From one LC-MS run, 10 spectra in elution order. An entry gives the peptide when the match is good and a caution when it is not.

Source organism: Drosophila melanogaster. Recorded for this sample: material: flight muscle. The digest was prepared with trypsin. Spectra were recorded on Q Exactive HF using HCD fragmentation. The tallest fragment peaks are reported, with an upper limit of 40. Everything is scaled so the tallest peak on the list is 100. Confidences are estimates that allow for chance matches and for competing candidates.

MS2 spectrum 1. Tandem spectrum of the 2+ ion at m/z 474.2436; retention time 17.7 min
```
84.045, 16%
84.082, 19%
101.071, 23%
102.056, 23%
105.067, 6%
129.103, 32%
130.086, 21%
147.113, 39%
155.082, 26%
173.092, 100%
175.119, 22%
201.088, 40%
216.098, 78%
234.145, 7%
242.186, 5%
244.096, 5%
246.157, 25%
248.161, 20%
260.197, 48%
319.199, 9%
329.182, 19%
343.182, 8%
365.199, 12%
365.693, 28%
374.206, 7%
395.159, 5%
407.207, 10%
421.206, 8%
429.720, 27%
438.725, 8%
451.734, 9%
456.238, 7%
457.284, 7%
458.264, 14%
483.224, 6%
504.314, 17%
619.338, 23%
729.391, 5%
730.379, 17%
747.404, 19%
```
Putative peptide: AEQDK(+57.02)ATK, medium, 75%
Explained peaks:
84.045: imm E-H2O
84.082: imm K-NH3
101.071: imm Q
102.056: imm E
129.103: y1-H2O
130.086: y1-NH3
147.113: y1
173.092: a2
201.088: b2
216.098: internal QD-CO
244.096: internal QD
248.161: y2
319.199: y3
365.199: y6-H2O^2
365.693: y6-NH3^2
374.206: y6^2
429.720: y7-H2O^2
438.725: y7^2
504.314: y4
619.338: y5
729.391: y6-H2O
730.379: y6-NH3
747.404: y6

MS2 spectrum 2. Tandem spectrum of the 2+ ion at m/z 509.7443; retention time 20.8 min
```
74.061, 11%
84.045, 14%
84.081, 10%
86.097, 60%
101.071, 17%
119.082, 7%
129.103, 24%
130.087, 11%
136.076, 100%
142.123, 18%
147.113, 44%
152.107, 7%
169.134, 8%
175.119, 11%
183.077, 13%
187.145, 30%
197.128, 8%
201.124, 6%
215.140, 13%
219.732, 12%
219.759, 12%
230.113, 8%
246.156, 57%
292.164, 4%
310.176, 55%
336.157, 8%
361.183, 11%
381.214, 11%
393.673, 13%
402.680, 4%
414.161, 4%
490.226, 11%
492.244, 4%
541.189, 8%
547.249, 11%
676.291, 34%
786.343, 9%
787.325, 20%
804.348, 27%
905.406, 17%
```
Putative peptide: LTQE(+57.02)EDAR, low, 40%; alternatively LTQEE(+57.02)DAR, very low, 35%
The peaks do not settle the modification site.
Explained peaks under the best match:
74.061: imm T
84.045: imm E-H2O
86.097: imm L/I
101.071: imm Q
175.119: y1
187.145: a2
197.128: b2-H2O
215.140: b2
230.113: internal TQ
246.156: y2
361.183: y3
393.673: y6-H2O^2
402.680: y6^2
490.226: y4
676.291: y5
786.343: y6-H2O
787.325: y6-NH3
804.348: y6
905.406: y7

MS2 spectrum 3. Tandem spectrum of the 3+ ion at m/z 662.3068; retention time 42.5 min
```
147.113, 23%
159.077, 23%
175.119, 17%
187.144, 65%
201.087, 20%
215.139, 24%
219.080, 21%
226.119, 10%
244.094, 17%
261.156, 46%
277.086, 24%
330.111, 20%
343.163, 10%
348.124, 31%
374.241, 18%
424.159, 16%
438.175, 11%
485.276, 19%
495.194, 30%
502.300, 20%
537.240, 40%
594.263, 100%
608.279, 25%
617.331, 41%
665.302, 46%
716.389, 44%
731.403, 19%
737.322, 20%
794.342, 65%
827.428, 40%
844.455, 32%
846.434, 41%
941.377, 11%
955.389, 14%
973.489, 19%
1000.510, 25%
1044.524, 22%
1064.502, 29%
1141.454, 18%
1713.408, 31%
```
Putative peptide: H(+57.02)NDAVAEM(+15.99)AEQVDQLNK, low, 50%; alternatively (+57.02)-HNDAVAEM(+15.99)AEQVDQLNK, very low, 20%
The peaks do not settle the modification site.
Explained peaks under the best match:
147.113: y1
201.087: internal AE
219.080: internal M(+15.99)A
244.094: internal DQ
261.156: y2
277.086: internal EM(+15.99)
330.111: internal AEM(+15.99)-H2O
343.163: internal QVD
348.124: internal AEM(+15.99)
374.241: y3
424.159: b3
485.276: y4-NH3
495.194: b4
502.300: y4
594.263: b5
617.331: y5
665.302: b6
716.389: y6
794.342: b7
827.428: y7-NH3
844.455: y7
941.377: b8
973.489: y8
1044.524: y9
1141.454: b10

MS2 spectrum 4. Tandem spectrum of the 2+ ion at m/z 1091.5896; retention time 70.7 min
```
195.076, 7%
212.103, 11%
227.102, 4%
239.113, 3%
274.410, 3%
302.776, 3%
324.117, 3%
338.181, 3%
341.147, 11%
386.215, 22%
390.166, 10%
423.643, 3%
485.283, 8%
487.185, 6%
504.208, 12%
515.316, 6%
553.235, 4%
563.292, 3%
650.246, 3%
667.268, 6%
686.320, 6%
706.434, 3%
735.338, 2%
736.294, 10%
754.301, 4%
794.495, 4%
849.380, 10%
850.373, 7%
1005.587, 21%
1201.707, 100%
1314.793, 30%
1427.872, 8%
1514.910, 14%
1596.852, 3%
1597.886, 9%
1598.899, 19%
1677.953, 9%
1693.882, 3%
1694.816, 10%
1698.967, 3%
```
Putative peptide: NPEYYSIIPVPNPVIVPGGR via the M+1 peak, high, 99%
Backbone bonds with an ion: 11 of 19
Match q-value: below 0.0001
Stretches of unproven order: N1-P2, P9-V10, P11-N12, P13-I15, P17-R20
Explained peaks:
195.076: b2-NH3
212.103: b2
227.102: internal PE
324.117: b3-NH3
341.147: b3
386.215: y4
390.166: internal PEY
485.283: y5
487.185: b4-NH3
504.208: b4
650.246: b5-NH3
667.268: b5
736.294: b6-H2O
754.301: b6
794.495: y8
849.380: b7-H2O
850.373: b7-NH3
1005.587: y10
1201.707: y12
1314.793: y13
1427.872: y14
1514.910: y15
1677.953: y16

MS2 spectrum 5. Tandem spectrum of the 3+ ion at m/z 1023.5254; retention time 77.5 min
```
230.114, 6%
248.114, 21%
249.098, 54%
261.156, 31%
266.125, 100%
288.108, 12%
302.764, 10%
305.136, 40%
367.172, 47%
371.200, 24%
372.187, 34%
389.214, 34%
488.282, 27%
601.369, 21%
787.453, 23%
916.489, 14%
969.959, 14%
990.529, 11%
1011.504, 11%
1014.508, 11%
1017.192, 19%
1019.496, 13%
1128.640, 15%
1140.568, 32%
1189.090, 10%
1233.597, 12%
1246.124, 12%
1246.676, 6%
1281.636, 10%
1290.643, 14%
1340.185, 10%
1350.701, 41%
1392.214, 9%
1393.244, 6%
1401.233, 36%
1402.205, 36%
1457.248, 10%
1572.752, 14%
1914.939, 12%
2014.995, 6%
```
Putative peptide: HQTPIIYEGELQREEDVLEWLVQNK via the M+2 peak, high, 99%
Backbone bonds with an ion: 13 of 24
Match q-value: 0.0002
Stretches of unproven order: H1-Q2, P4-I6, Y7-G9, E10-L11, Q12-D16, N24-K25
Explained peaks:
230.114: internal QT
248.114: b2-H2O
249.098: b2-NH3
261.156: y2
266.125: b2
367.172: b3
372.187: y3-NH3
389.214: y3
488.282: y4
601.369: y5
787.453: y6
916.489: y7
969.959: b16^2
1014.508: y16^2
1017.192: precursor-NH3^3
1019.496: b17^2
1128.640: y9
1140.568: b19^2
1189.090: y19^2
1233.597: b20^2
1281.636: b11
1350.701: y22^2
1392.214: y23-H2O^2
1401.233: y23^2

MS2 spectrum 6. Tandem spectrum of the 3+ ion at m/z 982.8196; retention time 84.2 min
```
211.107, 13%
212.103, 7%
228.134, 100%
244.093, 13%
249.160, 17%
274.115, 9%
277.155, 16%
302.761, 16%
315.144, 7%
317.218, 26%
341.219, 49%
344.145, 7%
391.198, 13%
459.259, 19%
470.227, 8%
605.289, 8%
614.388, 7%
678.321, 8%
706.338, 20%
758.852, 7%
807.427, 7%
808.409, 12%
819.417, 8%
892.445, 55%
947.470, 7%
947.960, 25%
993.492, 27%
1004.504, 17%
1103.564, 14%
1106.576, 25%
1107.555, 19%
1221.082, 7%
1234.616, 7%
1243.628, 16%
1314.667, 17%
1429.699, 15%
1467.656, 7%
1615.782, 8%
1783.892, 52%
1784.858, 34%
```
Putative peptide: LNLYLDDWQPASVDAHLADDLFDGLK via the M+2 peak, fairly high, 90%
Backbone bonds with an ion: 12 of 25
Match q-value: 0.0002
Stretches of unproven order: L1-N2, L5-Q9, P10-A11, S12-V13, A18-D19, D20-D23, G24-K26
Explained peaks:
211.107: b2-NH3
228.134: b2
249.160: internal LY-CO
277.155: internal LY
315.144: internal WQ
317.218: y3
341.219: b3
344.145: internal LDD
391.198: internal NLY
470.227: internal PASVD
706.338: y13-H2O^2
807.427: y7
808.409: y15^2
892.445: y17^2
947.470: y18-H2O^2
947.960: y18-NH3^2
993.492: y9
1106.576: y10
1221.082: y22^2
1243.628: y11
1314.667: y12
1429.699: y13
1615.782: y15
1783.892: y17

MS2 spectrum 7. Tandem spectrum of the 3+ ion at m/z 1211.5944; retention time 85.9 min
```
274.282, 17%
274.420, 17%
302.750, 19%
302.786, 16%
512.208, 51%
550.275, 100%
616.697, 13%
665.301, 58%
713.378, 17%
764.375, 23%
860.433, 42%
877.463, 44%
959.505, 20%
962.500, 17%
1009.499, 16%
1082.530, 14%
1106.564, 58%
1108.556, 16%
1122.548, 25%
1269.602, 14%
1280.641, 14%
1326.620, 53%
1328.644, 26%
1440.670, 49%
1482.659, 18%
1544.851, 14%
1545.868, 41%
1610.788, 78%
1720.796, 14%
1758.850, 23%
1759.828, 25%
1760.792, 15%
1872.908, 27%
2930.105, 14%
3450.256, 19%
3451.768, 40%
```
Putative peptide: FTHPTLYVFPGGQGDAALFGINGFNMLVDGGFNR via the M+3 peak, fairly high, 90%
Backbone bonds with an ion: 14 of 33
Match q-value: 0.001
Stretches of unproven order: F1-Y7, P10-A17, G20-I21, N25-M26, G30-R34
Explained peaks:
512.208: internal PGGQGD
550.275: y5
665.301: y6
764.375: y7
860.433: b7
877.463: y8
959.505: b8
1106.564: b9
1122.548: y10
1269.602: y11
1326.620: y12
1440.670: y13
1610.788: y15
1759.828: b17
1872.908: b18

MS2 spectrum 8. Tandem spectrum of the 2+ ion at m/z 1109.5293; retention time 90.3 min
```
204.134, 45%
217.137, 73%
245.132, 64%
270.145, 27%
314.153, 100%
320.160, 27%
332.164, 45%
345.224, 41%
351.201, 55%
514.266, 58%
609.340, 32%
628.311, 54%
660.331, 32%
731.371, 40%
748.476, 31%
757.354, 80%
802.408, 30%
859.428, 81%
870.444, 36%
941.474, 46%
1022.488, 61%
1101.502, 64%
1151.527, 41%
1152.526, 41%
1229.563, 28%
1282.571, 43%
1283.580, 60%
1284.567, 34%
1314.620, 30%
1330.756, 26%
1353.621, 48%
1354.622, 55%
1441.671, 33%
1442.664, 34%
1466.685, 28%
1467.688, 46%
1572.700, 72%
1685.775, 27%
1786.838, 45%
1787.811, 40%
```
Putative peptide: MLSVTIDDLQC(+57.02)AIENYFGK via the M+1 peak, high, 99%
Backbone bonds with an ion: 14 of 18
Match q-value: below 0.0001
Stretches of unproven order: M1-L2, D7-L9, G18-K19
Explained peaks:
204.134: y2
217.137: a2
245.132: b2
314.153: b3-H2O
332.164: b3
351.201: y3
514.266: y4
628.311: y5
757.354: y6
870.444: y7
941.474: y8
1101.502: y9
1229.563: y10
1572.700: y13
1685.775: y14
1786.838: y15

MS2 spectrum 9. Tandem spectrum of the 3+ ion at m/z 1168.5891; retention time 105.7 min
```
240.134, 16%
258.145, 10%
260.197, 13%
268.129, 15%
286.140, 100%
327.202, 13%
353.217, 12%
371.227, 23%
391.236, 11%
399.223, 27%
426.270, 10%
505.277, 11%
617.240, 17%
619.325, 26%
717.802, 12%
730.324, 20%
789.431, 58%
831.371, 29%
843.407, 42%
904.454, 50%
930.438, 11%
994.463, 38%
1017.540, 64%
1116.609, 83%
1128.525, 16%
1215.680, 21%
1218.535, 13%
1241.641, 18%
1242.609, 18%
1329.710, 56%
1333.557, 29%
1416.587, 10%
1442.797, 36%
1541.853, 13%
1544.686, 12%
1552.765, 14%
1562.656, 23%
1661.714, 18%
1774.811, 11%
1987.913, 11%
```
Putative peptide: EGVIPPFC(+57.02)DLLSC(+57.02)QDTQVINVVLDGLNNMLK via the M+2 peak, fairly high, 95%
Backbone bonds with an ion: 16 of 30
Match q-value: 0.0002
Stretches of unproven order: E1-V3, P5-L10, S12-Q17, G25-L26, L30-K31
Explained peaks:
258.145: a3
260.197: y2
268.129: b3-H2O
286.140: b3
327.202: internal VIN
371.227: a4
391.236: y3
399.223: b4
426.270: internal VINV
505.277: y4
617.240: internal PPFC(+57.02)D
619.325: y5
730.324: internal PPFC(+57.02)DL
789.431: y7
904.454: y8
1017.540: y9
1116.609: y10
1128.525: b10
1215.680: y11
1241.641: b11
1329.710: y12
1442.797: y13
1541.853: y14

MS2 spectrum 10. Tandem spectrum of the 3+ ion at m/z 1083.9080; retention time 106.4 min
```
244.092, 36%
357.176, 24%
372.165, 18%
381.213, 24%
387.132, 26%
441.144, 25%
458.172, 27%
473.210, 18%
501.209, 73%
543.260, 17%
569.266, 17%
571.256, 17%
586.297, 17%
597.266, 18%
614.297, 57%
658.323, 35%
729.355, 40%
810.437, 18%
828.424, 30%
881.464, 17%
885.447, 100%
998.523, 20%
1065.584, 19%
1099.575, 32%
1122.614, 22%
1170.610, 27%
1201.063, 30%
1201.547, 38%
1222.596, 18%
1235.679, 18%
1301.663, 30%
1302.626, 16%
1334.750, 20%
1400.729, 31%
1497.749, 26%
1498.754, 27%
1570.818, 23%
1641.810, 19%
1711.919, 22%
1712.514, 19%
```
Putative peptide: AWNEIPDIVGGSALALAGIVMATIGVANYYAK via the M+1 peak, fairly high, 90%
Backbone bonds with an ion: 14 of 31
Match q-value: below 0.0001
Stretches of unproven order: A1-N3, P6-A17, G18-I19, N28-Y29, Y30-K32
Explained peaks:
244.092: internal NE
357.176: internal NEI
372.165: b3
381.213: y3
501.209: b4
543.260: internal WNEI
586.297: a5
597.266: b5-NH3
614.297: b5
658.323: y5
729.355: y6
828.424: y7
885.447: y8
998.523: y9
1099.575: y10
1170.610: y11
1301.663: y12
1400.729: y13
1570.818: y15